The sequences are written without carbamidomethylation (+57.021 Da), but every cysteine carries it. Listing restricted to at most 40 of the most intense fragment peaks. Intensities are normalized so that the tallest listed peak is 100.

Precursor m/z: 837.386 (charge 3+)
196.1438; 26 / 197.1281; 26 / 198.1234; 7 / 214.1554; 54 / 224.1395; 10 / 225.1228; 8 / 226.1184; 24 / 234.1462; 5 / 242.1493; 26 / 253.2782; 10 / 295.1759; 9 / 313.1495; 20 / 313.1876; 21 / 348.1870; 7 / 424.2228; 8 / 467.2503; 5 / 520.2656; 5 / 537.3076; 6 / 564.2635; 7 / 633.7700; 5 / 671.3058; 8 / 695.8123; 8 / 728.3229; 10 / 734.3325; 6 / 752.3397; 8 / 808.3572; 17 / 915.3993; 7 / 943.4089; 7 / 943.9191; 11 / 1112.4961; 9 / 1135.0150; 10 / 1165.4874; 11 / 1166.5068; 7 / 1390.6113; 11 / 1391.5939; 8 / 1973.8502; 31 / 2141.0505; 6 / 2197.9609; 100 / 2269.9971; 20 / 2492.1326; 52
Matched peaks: 234.15 y2 | 348.19 y3 | 564.26 y5 | 752.34 y7 | 915.40 y8 | 1165.49 y10 | 1390.61 y12 | 695.81 y12^2+ | 943.41 y17^2+ | 2197.96 y20 | 1135.02 y21^2+ | 242.15 b2 | 313.19 b3 | 734.33 y7-H2O | 224.14 b2-H2O | 225.12 b2-NH3 | 295.18 b3-H2O | 214.16 a2 | 198.12 int. PQ-CO | 226.12 int. PQ | 313.15 int. PQS | 943.92 y17^2+ iso1
Match: QIAPQSSGVDHPQSYYSTTDNSK
Match probability: 0.90
Molecular formula: C106H160N30O41
Calculated monoisotopic mass: 2509.1357 Da
Bonds covered: 10 of 22
Source protein: Uncharacterized protein (NEMVEDRAFT_v1g167354, A7S7E1)
Position in protein: 319-341
Organism: Nematostella vectensis
Precursor neutral mass: 2509.136 Da
Stretches of unproven order: Q1-I2, P4-S6, S7-H11, P12-Q13, S14-Y15, S17-T18, T19-D20, S22-K23

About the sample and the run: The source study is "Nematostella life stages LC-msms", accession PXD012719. Sample origin: Nematostella vectensis. The digest was prepared with trypsin. The peptides were measured on Q Exactive. Multiply charged fragments may be listed at their singly charged m/z, since the data were charge-deconvoluted.